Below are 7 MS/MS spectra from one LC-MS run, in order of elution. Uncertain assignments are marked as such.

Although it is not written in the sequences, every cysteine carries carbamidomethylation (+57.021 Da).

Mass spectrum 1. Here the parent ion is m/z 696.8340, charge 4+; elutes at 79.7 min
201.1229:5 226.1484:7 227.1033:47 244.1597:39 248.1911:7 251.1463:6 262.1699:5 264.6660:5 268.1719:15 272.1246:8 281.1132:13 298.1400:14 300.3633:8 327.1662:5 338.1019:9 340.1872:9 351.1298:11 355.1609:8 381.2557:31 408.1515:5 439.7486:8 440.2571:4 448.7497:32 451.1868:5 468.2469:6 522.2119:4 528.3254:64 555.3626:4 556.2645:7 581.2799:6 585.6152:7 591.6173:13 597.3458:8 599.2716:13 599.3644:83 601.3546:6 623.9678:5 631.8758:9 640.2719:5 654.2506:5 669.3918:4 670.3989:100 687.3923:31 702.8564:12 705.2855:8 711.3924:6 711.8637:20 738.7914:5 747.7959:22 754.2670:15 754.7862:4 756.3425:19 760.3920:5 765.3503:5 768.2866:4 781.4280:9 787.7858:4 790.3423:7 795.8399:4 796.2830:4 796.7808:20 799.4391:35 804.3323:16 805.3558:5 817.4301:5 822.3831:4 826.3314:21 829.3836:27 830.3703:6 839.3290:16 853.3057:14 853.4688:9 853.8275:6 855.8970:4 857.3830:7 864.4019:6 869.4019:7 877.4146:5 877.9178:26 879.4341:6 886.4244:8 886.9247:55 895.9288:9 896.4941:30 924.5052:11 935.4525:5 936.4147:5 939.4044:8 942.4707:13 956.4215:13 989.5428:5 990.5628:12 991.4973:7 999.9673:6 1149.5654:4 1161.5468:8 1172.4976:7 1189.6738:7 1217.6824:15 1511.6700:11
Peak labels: 268.1719: y2; 381.2557: y3; 528.3254: y4; 264.6660: y4(2+); 599.3644: y5; 670.3989: y6; 799.4391: y7; 896.4941: y8; 448.7497: y8(2+); 262.1699: b2; 601.3546: b5; 817.4301: b7; 711.8637: b13(2+); 760.3920: b14(2+); 251.1463: y2-NH3; 781.4280: y7-H2O; 439.7486: y8-H2O(2+); 935.4525: y18-H3PO4(2+); 244.1597: b2-H2O; 702.8564: b13-H2O(2+); 895.9288: b17-H3PO4(2+); 936.4147: b17-NH3(2+); 201.1229: int. LS; 227.1033: int. PE; 272.1246: int. EAA; 298.1400: int. PEA; 340.1872: int. PEL; 556.2645: int. PELSE
Possible sequences:
#1 EK[Label:2H(4)]PELSEPSHLNGPS[Phospho]SDPEAAFLSR[Label:13C(6)]: tentative
#2 EK[Label:2H(4)]PELSEPSHLNGPSS[Phospho]DPEAAFLSR[Label:13C(6)]: speculative
#3 EK[Label:2H(4)]PELSEPS[Phospho]HLNGPSSDPEAAFLSR[Label:13C(6)]: speculative
Protein's organism: Homo sapiens | Measured neutral mass: 2783.307 Da

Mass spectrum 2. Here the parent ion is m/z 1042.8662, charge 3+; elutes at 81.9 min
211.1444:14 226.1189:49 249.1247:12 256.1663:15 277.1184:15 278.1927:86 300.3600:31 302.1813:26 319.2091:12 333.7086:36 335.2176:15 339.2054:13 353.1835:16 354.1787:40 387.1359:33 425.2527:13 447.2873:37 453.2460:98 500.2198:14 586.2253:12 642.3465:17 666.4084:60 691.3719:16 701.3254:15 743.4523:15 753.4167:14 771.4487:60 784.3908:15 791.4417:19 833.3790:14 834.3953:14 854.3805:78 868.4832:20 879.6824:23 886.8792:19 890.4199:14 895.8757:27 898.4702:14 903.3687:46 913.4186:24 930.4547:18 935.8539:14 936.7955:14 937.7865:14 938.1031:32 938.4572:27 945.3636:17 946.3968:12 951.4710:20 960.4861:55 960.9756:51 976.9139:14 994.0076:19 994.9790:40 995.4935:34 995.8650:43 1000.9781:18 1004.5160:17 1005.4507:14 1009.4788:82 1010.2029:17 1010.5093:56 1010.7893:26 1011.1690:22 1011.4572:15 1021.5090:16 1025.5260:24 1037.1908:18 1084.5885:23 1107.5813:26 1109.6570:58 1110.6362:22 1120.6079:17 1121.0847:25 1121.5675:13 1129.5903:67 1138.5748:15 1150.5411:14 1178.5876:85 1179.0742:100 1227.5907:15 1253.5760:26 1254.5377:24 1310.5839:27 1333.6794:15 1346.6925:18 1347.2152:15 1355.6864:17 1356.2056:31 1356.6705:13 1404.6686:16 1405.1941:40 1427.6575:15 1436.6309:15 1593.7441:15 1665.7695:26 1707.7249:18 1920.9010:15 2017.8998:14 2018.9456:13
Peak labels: 278.1927: y2; 666.4084: y5; 333.7086: y5(2+); 1665.7695: y14; 833.3790: y14(2+); 1920.9010: y17; 1009.4788: y18(2+); 1178.5876: y21(2+); 936.7955: y26(3+); 319.2091: b2; 771.4487: b7; 868.4832: b8; 1109.6570: b10; 930.4547: y7-H2O; 784.3908: y14-H3PO4(2+); 960.4861: y18-H3PO4(2+); 1000.9781: y18-NH3(2+); 1129.5903: y21-H3PO4(2+); 1355.6864: y26-H3PO4(2+); 302.1813: b2-NH3; 743.4523: a7; 1010.2029: parent-H3PO4(3+); 1037.1908: parent-NH3(3+); 339.2054: int. PQL; 353.1835: int. PPSA; 354.1787: int. PQGA; 453.2460: int. PQGAV
Possible sequences:
#1 K[Label:2H(4)]WPQGAVPQLPPSAPATSEMTTT[Phospho]PER[Label:13C(6)]PR[Label:13C(6)]: tentative
#2 K[Label:2H(4)]WPQGAVPQLPPSAPATS[Phospho]EMTTTPER[Label:13C(6)]PR[Label:13C(6)]: speculative
#3 K[Label:2H(4)]WPQGAVPQLPPSAPATSEMT[Phospho]TTPER[Label:13C(6)]PR[Label:13C(6)]: speculative
#4 K[Label:2H(4)]WPQGAVPQLPPSAPAT[Phospho]SEMTTTPER[Label:13C(6)]PR[Label:13C(6)]: speculative
Protein's organism: Homo sapiens | Measured neutral mass: 3125.577 Da

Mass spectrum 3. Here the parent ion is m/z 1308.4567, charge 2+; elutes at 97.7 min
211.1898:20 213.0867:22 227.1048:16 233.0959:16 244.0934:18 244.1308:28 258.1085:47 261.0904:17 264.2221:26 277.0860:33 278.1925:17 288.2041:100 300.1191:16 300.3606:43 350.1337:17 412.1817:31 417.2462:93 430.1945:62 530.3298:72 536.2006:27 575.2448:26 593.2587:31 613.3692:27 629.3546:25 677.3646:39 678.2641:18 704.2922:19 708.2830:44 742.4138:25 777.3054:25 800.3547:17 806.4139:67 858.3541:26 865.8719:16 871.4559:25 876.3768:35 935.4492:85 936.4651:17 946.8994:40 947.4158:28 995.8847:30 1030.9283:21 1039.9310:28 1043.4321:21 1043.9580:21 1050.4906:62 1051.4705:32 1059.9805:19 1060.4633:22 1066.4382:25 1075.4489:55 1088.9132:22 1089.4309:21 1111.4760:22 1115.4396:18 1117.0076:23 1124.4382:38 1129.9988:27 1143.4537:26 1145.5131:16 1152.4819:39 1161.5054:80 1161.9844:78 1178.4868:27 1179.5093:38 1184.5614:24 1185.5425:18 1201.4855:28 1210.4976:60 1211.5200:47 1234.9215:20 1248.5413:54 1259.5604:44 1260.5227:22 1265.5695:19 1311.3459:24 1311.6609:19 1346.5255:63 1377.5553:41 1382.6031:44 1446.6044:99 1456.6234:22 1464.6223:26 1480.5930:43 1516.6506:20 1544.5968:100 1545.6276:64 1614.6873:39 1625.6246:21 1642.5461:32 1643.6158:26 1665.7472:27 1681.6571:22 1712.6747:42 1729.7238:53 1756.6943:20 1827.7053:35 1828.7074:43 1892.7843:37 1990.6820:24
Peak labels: 288.2041: y2; 417.2462: y3; 530.3298: y4; 677.3646: y5; 806.4139: y6; 935.4492: y7; 1050.4906: y8; 1179.5093: y9; 1346.5255: y10; 1642.5461: y12; 244.1308: b3; 430.1945: b5; 593.2587: b6; 708.2830: b7; 613.3692: y5-CH4SO; 742.4138: y6-CH4SO; 871.4559: y7-CH4SO; 1161.5054: y9-H2O; 1248.5413: y10-H3PO4; 1544.5968: y12-H3PO4; 412.1817: b5-H2O; 575.2448: b6-H2O; 777.3054: b8-H3PO4; 876.3768: b9-H3PO4; 258.1085: int. AGE; 350.1337: int. GEY
Possible sequences:
#1 TAAGEYDS[Phospho]VS[Phospho]ES[Phospho]EDEEM[Oxidation]LEIR: firm
Modified residues: phosphorylation on S8, phosphorylation on S10, phosphorylation on S12 and oxidation on M17 | Cleavages seen: 14 of 20 | Protein's organism: Homo sapiens | Measured neutral mass: 2614.899 Da

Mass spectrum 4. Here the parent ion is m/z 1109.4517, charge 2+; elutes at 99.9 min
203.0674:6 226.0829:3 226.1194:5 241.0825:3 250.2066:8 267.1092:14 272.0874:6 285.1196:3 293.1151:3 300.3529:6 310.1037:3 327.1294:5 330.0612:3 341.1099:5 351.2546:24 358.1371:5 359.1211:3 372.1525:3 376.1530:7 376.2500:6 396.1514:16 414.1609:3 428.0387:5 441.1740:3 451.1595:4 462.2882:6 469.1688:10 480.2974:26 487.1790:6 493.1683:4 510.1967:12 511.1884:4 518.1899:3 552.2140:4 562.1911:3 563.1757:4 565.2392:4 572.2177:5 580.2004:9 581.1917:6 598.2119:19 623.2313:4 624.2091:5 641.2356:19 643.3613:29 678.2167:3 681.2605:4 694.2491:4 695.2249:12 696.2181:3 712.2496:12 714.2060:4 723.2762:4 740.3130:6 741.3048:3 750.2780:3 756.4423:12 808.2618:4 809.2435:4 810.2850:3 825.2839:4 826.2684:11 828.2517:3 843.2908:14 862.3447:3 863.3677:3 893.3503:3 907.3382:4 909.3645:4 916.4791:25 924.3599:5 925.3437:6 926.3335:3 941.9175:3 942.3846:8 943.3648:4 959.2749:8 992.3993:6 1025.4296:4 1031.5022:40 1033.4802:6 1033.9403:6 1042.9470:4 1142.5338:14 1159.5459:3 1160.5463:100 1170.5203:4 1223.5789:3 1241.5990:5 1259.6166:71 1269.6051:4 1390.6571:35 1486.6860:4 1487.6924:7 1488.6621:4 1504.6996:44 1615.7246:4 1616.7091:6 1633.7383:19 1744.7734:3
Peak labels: 250.2066: y2; 351.2546: y3; 480.2974: y4; 643.3613: y5; 756.4423: y6; 916.4791: y7; 1031.5022: y8; 1160.5463: y9; 1259.6166: y10; 1390.6571: y11; 1504.6996: y12; 1633.7383: y13; 203.0674: b2; 714.2060: b6; 959.2749: b8; 462.2882: y4-H2O; 1142.5338: y9-H2O; 1241.5990: y10-H2O; 1486.6860: y12-H2O; 1615.7246: y13-H2O; 1616.7091: y13-NH3; 1744.7734: y14-NH3; 272.0874: b3-H3PO4; 359.1211: b4-H3PO4; 487.1790: b5-H3PO4; 293.1151: int. YE; 372.1525: int. QEN; 518.1899: int. EDCL; 552.2140: int. DCLY
Possible sequences:
#1 DSS[Phospho]SQENMVEDCLYETVK[Label:2H(4)]: fair
#2 DSSS[Phospho]QENMVEDCLYETVK[Label:2H(4)]: speculative
Protein's organism: Homo sapiens | Measured neutral mass: 2216.889 Da

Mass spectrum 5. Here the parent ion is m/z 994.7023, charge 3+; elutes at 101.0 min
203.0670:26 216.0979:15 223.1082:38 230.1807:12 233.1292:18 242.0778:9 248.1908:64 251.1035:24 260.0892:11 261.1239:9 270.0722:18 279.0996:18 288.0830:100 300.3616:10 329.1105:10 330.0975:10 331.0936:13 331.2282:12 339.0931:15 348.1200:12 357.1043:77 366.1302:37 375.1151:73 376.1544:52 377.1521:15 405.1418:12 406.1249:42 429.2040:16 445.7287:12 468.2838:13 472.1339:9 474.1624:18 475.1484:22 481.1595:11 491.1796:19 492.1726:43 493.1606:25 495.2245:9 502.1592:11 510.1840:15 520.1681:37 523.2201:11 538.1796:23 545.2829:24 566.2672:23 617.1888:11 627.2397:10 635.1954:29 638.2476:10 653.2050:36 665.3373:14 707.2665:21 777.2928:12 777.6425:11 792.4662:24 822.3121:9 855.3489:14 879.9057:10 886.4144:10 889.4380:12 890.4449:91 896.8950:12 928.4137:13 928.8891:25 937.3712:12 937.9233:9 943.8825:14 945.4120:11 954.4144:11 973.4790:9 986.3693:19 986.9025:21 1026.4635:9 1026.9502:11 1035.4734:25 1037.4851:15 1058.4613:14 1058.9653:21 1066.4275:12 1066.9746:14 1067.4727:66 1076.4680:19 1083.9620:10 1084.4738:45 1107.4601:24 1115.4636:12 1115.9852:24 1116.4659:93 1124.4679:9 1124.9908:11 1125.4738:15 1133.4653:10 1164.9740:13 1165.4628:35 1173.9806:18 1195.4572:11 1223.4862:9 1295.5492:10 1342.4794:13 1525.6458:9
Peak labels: 248.1908: y2; 429.2040: y3; 566.2672: y4; 665.3373: y5; 890.4449: y7; 445.7287: y7(2+); 1037.4851: y8; 1295.5492: y10; 1525.6458: y12; 1165.4628: y18(2+); 288.0830: b3; 375.1151: b4; 538.1796: b5; 653.2050: b6; 230.1807: y2-H2O; 331.2282: y3-H3PO4; 468.2838: y4-H3PO4; 792.4662: y7-H3PO4; 973.4790: y8-CH4SO; 855.3489: y14-H3PO4(2+); 928.8891: y15-H3PO4(2+); 1116.4659: y18-H3PO4(2+); 1173.9806: y19-H3PO4(2+); 270.0722: b3-H2O; 357.1043: b4-H2O; 520.1681: b5-H2O; 635.1954: b6-H2O; 260.0892: a3; 510.1840: a5; 203.0670: int. DS; 223.1082: int. SY-CO; 233.1292: int. PY-CO; 251.1035: int. SY; 261.1239: int. PY; 279.0996: int. YD; 348.1200: int. DSY-H2O; 366.1302: int. DSY; 481.1595: int. DSYD; 491.1796: int. DPYD; 523.2201: int. PYDF
Possible sequences:
#1 DGDSYDPYDFS[Phospho]DTEEEM[Oxidation]PQVHT[Phospho]PK[Label:2H(4)]: fair
#2 DGDSYDPYDFSDT[Phospho]EEEM[Oxidation]PQVHT[Phospho]PK[Label:2H(4)]: speculative
Protein's organism: Homo sapiens | Measured neutral mass: 2981.085 Da

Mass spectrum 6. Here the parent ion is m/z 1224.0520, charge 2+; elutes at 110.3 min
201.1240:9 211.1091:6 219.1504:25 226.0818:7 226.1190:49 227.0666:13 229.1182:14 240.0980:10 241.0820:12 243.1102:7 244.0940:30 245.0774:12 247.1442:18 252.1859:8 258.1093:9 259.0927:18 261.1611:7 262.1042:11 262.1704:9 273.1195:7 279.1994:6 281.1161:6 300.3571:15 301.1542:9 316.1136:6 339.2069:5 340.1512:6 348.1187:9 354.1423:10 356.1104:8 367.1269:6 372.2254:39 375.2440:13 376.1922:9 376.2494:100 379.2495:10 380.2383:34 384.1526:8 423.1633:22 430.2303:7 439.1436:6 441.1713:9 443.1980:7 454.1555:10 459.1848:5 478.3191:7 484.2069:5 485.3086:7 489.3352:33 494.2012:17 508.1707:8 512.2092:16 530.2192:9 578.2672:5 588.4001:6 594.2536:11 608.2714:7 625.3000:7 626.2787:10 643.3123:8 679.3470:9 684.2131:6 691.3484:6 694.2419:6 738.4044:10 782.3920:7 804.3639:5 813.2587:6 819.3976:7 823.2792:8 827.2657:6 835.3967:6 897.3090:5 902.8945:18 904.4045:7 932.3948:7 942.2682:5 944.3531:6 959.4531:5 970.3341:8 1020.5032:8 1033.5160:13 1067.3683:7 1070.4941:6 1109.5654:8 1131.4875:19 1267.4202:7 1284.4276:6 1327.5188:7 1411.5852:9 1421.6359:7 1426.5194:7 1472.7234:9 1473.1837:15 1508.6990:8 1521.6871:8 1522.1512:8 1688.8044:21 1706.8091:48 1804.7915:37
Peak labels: 379.2495: y3; 478.3191: y4; 738.4044: y6; 1109.5654: y9; 1804.7915: y15; 902.8945: y15(2+); 959.4531: y16(2+); 258.1093: b2; 459.1848: b4; 530.2192: b5; 643.3123: b6; 262.1704: y2-H2O; 1508.6990: y13-H3PO4; 1706.8091: y15-H3PO4; 240.0980: b2-H2O; 241.0820: b2-NH3; 354.1423: b3-H2O; 441.1713: b4-H2O; 512.2092: b5-H2O; 625.3000: b6-H2O; 626.2787: b6-NH3; 273.1195: int. NSA
Possible sequences:
#1 EQNSALPTS[Phospho]SQDEELMEVVEK[Label:2H(4)]: tentative
#2 EQNSALPTSS[Phospho]QDEELMEVVEK[Label:2H(4)]: tentative
#3 EQNSALPT[Phospho]SSQDEELMEVVEK[Label:2H(4)]: speculative
Protein's organism: Homo sapiens | Measured neutral mass: 2446.089 Da

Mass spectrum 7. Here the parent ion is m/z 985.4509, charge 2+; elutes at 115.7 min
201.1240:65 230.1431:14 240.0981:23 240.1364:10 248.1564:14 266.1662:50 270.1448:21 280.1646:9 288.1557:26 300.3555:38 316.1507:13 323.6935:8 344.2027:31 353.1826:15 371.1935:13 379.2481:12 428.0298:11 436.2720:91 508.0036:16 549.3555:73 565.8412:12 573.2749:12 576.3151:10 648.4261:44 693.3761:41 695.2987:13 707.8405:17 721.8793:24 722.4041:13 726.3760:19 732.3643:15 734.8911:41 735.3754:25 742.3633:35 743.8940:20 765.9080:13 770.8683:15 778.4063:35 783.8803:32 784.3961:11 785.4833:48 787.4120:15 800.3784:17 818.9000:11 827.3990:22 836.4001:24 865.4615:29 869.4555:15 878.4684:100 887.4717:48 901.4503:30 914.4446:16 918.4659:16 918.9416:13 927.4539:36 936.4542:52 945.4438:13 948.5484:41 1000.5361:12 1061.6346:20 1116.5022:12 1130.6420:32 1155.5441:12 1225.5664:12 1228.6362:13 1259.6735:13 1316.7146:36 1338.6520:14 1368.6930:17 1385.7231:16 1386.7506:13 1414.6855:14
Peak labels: 266.1662: y2; 379.2481: y3; 436.2720: y4; 549.3555: y5; 648.4261: y6; 785.4833: y7; 948.5484: y8; 1061.6346: y9; 1228.6362: y10; 1414.6855: y12; 201.1240: b2; 288.1557: b3; 248.1564: y2-H2O; 1130.6420: y10-H3PO4; 1316.7146: y12-H3PO4; 742.3633: y13-H3PO4(2+); 836.4001: y15-H3PO4(2+); 270.1448: b3-H2O; 371.1935: b4-H2O; 936.4542: parent-H3PO4(2+)
Possible sequences:
#1 SLSTS[Phospho]GES[Phospho]LYHVLGLDK[Label:2H(4)]: good
Modified residues: phosphorylation on S5, phosphorylation on S8 and a SILAC label on K17 | Cleavages seen: 12 of 16 | Protein's organism: Homo sapiens | Measured neutral mass: 1968.887 Da

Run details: The sample is from Homo sapiens. Sample details: strain: Jurkat (CD22BBz CAR clone) co-incubated with NALM6; material: cells; time: 15 min co-incubation; extract: phosphopeptides (TiO2 and Fe-NTA enrichment); fraction: high pH fraction 6. Digestion: trypsin. Setup: Q Exactive HF-X, HCD.